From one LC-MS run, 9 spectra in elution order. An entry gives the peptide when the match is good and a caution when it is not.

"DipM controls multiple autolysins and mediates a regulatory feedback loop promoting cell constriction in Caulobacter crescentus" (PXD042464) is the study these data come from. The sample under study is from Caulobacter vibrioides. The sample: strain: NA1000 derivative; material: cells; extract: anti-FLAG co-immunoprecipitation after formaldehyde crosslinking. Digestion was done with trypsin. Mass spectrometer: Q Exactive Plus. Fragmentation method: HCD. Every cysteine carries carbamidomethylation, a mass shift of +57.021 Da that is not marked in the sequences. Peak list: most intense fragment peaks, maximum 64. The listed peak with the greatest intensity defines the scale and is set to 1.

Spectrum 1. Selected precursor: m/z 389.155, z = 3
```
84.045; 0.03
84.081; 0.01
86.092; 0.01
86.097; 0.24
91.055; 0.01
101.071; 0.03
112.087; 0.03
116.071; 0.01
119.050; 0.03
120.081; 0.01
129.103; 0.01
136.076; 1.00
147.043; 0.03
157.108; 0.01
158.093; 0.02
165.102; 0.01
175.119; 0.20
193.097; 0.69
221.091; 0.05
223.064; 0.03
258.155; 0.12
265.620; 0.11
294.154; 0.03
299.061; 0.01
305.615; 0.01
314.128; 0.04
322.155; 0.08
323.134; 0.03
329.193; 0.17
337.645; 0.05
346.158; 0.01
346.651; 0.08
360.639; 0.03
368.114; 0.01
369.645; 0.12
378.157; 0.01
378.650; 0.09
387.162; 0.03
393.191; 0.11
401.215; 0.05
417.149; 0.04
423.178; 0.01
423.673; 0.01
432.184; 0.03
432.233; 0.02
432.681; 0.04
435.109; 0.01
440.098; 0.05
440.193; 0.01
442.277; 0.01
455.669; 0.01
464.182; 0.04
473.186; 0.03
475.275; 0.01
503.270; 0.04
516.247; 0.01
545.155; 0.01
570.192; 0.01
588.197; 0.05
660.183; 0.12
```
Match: GYGDQDLAM[+15.9949]R and an aluminium ion in place of three protons (+23.958 Da), position not fixed by the fragments (high)
Species: Caulobacter vibrioides | Observed mass: 1164.443 Da
Fragment matches: 175.119 y1, 322.155 y2, 393.191 y3, 323.134 y5^2, 387.162 y6^2, 473.186 y8^2, 221.091 b2, 660.183 b6, 157.108 y1-18, 158.093 y1-17, 258.155 y2-64, 329.193 y3-64, 442.277 y4-64, 314.128 y5-18^2, 378.157 y6-18^2, 378.650 y6-17^2, 464.182 y8-18^2, 193.097 a2, 440.098 GDQD[+23.9581] internal, 84.045 immonium Q-17, 86.097 immonium L/I, 101.071 immonium Q, 112.087 immonium R-17, 136.076 immonium Y

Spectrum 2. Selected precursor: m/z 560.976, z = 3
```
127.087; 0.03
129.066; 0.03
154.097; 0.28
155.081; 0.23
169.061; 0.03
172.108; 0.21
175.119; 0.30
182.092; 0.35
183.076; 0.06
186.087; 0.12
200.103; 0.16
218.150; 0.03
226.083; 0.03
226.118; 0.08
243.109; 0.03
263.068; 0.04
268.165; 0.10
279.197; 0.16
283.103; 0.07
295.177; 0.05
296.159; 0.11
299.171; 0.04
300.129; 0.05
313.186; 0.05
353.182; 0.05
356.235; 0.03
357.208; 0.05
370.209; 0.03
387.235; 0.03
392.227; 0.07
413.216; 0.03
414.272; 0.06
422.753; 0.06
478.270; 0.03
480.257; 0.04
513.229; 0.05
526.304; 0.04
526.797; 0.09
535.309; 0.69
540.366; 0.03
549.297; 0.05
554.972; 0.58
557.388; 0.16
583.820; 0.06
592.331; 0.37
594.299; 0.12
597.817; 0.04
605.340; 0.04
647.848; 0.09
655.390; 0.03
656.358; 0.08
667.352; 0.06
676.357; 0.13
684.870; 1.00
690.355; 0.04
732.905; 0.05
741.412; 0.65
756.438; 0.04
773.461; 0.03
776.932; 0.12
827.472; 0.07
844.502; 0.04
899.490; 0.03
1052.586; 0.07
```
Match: QAIGQNPQATDLIRR (very high)
Species: Caulobacter vibrioides | Observed mass: 1679.906 Da | Cleavage: one end was not made by the enzyme | Stretches of unproven order: P7-Q8, T10-D11, L12-R14
Fragment matches: 175.119 y1, 557.388 y4, 279.197 y4^2, 773.461 y6, 387.235 y6^2, 844.502 y7, 422.753 y7^2, 535.309 y9^2, 592.331 y10^2, 656.358 y11^2, 684.870 y12^2, 741.412 y13^2, 776.932 y14^2, 200.103 b2, 313.186 b3, 370.209 b4, 540.366 y4-17, 655.390 y5-17, 756.438 y6-17, 827.472 y7-17, 478.270 y8-17^2, 1052.586 y9-17, 526.304 y9-18^2, 526.797 y9-17^2, 583.820 y10-17^2, 647.848 y11-17^2, 676.357 y12-17^2, 732.905 y13-17^2, 182.092 b2-18, 183.076 b2-17, 295.177 b3-18, 296.159 b3-17, 353.182 b4-17, 480.257 b5-18, 594.299 b6-18, 172.108 a2, 554.972 p-18^3, 186.087 GQ internal, 226.118 PQ internal, 243.109 QN internal, 299.171 IGQ internal, 300.129 GQN internal, 413.216 IGQN internal, 513.229 PQATD internal

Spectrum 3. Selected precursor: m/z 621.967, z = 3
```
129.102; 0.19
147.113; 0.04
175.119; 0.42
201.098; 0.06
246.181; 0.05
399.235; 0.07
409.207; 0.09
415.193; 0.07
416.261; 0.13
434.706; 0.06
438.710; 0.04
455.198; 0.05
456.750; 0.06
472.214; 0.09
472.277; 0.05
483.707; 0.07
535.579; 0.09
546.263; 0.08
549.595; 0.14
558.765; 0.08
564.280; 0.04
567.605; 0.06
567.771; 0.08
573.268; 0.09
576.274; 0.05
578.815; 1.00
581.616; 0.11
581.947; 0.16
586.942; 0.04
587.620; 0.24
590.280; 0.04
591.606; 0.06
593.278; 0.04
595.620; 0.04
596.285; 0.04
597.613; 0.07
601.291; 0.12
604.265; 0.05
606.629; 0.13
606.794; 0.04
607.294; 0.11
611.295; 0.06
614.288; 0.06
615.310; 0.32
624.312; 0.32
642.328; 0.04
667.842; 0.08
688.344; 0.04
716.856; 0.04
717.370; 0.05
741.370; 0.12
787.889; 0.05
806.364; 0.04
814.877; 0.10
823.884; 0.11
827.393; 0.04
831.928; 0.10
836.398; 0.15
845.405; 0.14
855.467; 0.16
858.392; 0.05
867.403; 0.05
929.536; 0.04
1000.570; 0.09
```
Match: EIRLERDPVITQADR with an iron(III) ion in place of three protons (+52.911 Da); the site is not settled (low)
Observed mass: 1862.879 Da
Fragment matches: 175.119 y1, 590.280 y5, 399.235 b3, 688.344 b11^2, 787.889 b13^2, 845.405 b14^2, 472.214 y4-17, 573.268 y5-17, 836.398 b14-18^2

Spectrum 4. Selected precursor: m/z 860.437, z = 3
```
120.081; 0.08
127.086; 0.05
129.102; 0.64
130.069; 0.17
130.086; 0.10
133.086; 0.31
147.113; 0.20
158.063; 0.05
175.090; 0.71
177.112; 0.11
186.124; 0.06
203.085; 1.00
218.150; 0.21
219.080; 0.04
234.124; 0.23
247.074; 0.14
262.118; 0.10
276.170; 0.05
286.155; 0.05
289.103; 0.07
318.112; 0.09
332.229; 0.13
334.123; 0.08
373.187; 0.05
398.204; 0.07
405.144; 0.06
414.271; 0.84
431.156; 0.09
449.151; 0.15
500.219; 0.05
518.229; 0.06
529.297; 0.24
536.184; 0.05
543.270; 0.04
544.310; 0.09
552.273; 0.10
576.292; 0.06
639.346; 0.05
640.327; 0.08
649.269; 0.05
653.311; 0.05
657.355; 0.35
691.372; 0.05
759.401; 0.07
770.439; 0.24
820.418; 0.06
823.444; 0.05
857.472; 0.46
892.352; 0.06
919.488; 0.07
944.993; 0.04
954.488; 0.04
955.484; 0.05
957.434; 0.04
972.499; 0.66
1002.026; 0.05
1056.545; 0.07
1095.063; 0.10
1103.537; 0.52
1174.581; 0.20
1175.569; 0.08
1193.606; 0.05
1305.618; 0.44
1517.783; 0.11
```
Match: NFKWDEIKPQVHHVEFPDGKK at M+1 (moderate); or N[+0.9840]FKWDEIKPQVHHVEFPDGKK (very low)
Deamidation and a 13C precursor both add about 1 Da.
Species: Caulobacter vibrioides | Observed mass: 2578.289 Da (M+1 peak)
Fragment matches for the leading candidate: 147.113 y1, 332.229 y3, 544.310 y5, 691.372 y6, 820.418 y7, 919.488 y8, 1056.545 y9, 1193.606 y10, 1517.783 y13, 759.401 y13^2, 823.444 y14^2, 1002.026 y17^2, 1095.063 y18^2, 262.118 b2, 576.292 b4, 129.102 y1-18, 130.086 y1-17, 373.187 b3-17, 234.124 a2, 120.081 immonium F

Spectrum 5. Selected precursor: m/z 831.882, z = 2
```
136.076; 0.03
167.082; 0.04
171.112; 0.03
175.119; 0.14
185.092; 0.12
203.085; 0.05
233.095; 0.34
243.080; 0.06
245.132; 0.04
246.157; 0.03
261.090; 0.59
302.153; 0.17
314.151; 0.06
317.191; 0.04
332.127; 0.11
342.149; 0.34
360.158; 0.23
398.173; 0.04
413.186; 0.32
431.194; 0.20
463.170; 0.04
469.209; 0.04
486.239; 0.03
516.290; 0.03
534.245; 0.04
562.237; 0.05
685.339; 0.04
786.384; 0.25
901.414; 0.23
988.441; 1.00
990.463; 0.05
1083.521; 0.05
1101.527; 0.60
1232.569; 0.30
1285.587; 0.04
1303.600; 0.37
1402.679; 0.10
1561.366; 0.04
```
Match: none found
Observed mass: 1661.749 Da

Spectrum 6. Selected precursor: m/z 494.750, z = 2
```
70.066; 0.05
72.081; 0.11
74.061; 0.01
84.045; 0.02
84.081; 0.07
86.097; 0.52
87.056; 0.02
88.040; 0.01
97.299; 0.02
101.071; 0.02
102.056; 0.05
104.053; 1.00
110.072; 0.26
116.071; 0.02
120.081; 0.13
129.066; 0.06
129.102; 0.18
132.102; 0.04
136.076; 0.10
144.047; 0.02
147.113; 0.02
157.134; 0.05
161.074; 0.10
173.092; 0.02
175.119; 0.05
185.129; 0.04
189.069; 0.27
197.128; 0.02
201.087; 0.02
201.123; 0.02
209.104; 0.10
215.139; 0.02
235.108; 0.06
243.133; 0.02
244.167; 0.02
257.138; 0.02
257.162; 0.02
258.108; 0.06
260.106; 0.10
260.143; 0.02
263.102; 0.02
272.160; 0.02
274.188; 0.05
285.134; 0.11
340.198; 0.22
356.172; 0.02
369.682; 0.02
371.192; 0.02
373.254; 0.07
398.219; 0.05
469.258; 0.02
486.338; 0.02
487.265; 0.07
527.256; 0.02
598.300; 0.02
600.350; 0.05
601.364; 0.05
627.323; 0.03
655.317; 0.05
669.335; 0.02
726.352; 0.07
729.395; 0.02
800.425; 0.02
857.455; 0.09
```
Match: MGAEIFHAL (very high)
Species: Caulobacter vibrioides | Observed mass: 987.485 Da | Cleavage: one end was not made by the enzyme | Stretches of unproven order: H7-A8
Fragment matches: 132.102 y1, 340.198 y3, 487.265 y4, 600.350 y5, 729.395 y6, 800.425 y7, 857.455 y8, 189.069 b2, 260.106 b3, 185.129 y2-18, 469.258 y4-18, 161.074 a2, 101.071 GA-28 internal, 129.066 GA internal, 173.092 AE-28 internal, 201.087 AE internal, 209.104 HA internal, 215.139 EI-28 internal, 243.133 EI internal, 257.138 FH-28 internal, 258.108 GAE internal, 285.134 FH internal, 356.172 FHA internal, 371.192 GAEI internal, 398.219 IFH internal, 84.045 immonium E-18, 86.097 immonium L/I, 102.056 immonium E, 104.053 immonium M, 110.072 immonium H, 120.081 immonium F

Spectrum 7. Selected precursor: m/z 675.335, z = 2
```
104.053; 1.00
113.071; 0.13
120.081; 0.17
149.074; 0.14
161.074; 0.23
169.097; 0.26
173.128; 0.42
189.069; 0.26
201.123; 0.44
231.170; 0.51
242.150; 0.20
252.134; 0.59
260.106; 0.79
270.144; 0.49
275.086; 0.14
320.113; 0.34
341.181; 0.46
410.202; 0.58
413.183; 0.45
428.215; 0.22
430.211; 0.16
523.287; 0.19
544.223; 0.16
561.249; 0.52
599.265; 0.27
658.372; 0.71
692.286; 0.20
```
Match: GMMQLMPATASLV (high)
Species: Caulobacter vibrioides | Observed mass: 1348.655 Da | Cleavage: one end was not made by the enzyme | Stretches of unproven order: G1-M2, Q4-L5, P7-S11, L12-V13
Fragment matches: 231.170 y2, 658.372 y7, 189.069 b2, 320.113 b3, 561.249 b5, 692.286 b6, 544.223 b5-17, 161.074 a2, 252.134 PAT-18 internal, 270.144 PAT internal, 341.181 PATA internal, 428.215 PATAS internal, 104.053 immonium M

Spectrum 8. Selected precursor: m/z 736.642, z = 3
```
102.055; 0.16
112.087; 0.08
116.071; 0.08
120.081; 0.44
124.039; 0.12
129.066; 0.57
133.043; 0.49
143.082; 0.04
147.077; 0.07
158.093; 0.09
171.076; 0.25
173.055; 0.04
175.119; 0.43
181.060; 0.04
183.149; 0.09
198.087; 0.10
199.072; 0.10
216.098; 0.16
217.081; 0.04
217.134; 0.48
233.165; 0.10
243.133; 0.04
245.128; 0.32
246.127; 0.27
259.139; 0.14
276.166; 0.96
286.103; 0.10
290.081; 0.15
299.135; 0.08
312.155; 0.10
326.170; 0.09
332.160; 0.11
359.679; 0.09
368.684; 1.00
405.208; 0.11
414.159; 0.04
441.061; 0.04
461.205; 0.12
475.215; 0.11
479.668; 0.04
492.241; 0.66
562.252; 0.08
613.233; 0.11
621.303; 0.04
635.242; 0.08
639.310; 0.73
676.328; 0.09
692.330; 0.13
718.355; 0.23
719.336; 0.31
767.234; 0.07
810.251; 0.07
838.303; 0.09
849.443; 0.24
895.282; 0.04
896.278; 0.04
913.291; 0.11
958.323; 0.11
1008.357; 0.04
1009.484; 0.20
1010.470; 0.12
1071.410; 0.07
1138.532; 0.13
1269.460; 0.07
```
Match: GASTDPLDFIECIPFSETR with an iron(III) ion in place of three protons (+52.911 Da) (unlocalised) (high)
Species: Caulobacter vibrioides | Observed mass: 2206.904 Da
Fragment matches: 175.119 y1, 276.166 y2, 405.208 y3, 492.241 y4, 639.310 y5, 368.684 y6^2, 849.443 y7, 1009.484 y8, 129.066 b2, 216.098 b3, 810.251 b8, 158.093 y1-17, 259.139 y2-17, 475.215 y4-17, 621.303 y5-18, 718.355 y6-18, 719.336 y6-17, 359.679 y6-18^2, 198.087 b3-18, 299.135 b4-18, 199.072 SE-18 internal, 217.081 SE internal, 217.134 PF-28 internal, 243.133 IE internal, 245.128 PF internal, 290.081 EC internal, 326.170 PLD internal, 332.160 PFS internal, 461.205 PFSE internal, 562.252 PFSET internal, 102.055 immonium E, 112.087 immonium R-17, 120.081 immonium F, 133.043 immonium C(cam)

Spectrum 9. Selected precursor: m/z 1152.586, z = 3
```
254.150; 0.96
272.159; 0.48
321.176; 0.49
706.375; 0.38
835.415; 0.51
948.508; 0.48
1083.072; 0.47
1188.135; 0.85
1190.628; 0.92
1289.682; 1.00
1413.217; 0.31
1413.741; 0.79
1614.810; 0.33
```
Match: LSAAGTEFTN[+0.9840]SPLPHTDIAQLVELIENGTISSK at M+1 (high)
Species: Caulobacter vibrioides | Observed mass: 3454.736 Da (M+1 peak) | Stretches of unproven order: L1-A3, A4-E7, F8-S11, P12-L13, P14-L21, E23-L24, N27-I30, S31-K33
Fragment matches: 321.176 y3, 706.375 y7, 835.415 y8, 948.508 y9, 1190.628 y11, 1289.682 y12, 1083.072 y20^2, 1188.135 y22^2, 1413.217 y26^2, 272.159 b3, 254.150 b3-18